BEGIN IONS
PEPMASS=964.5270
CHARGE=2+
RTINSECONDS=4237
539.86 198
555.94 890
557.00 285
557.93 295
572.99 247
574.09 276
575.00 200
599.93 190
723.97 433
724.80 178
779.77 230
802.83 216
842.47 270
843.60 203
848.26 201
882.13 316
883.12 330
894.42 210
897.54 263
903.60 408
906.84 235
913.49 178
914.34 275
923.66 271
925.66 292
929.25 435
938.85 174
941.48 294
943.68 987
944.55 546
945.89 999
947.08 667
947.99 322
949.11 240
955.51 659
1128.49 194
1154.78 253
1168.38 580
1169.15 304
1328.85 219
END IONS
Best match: QIGMVAGGTGITPMLQVVR, very likely
Modifications: none; Chemical formula: C83H146N24O24S2; Monoisotopic mass: 1927.0383 Da; Explained intensity: 19%; Cleavages seen: 3 of 18; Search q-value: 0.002; Precursor neutral mass: 1927.039 Da; Stretches of unproven order: Q1-A6, G7-I11, P13-R19
Assignments: y8 = 943.68, precursor-18^2 = 955.51, y8 isotope = 944.55, y7 = 842.47, y13 = 1328.85

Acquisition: The proteins underwent trypsin digestion. Fragmentation | CID. Low-resolution MS/MS; allow 0.5 m/z on fragment masses.